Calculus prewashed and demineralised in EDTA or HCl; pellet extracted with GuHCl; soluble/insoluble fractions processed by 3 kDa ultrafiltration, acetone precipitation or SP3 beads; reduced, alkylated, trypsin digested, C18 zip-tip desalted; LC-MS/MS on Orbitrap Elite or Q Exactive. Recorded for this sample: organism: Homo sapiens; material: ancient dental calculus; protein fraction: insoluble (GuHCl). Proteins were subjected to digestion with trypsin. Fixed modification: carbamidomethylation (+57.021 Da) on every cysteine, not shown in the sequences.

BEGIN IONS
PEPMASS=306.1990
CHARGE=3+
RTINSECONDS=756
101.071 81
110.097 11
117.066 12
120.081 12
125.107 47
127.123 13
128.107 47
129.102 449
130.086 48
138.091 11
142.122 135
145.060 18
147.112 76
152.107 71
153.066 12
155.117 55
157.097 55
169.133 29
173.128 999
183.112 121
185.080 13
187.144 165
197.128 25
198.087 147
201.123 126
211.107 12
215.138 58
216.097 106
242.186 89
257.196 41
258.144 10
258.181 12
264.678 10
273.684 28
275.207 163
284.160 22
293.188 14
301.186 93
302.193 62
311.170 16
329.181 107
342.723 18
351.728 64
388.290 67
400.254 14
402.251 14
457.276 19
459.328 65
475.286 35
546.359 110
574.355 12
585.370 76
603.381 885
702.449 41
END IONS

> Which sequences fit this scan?
LTVGSALKK
Conf.: 99%

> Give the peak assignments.
603.38 = y6+, 129.10 = y1-H2O+, 187.14 = a2+, 275.21 = y2+, 198.09 = internal-GSA-H2O, 546.36 = y5+, 329.18 = internal-GSAL, 216.10 = internal-GSA, 147.11 = y1+, 585.37 = y6-H2O+, 388.29 = y3+, 459.33 = y4+, 351.73 = y7++, 302.19 = y6++, 215.14 = b2+, 130.09 = y1-NH3+, 702.45 = y7+, 257.20 = y2-H2O+, 273.68 = y5++, 197.13 = b2-H2O+, 342.72 = y7-H2O++, 293.19 = y6-H2O++, 402.25 = y8++, 400.25 = internal-SALK, 258.18 = y2-NH3+, 258.14 = internal-TVG, 264.68 = y5-H2O++

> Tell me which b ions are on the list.
b2.

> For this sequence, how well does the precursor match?
Referenced to the computed m/z of 306.1990, the error is -0.2 ppm.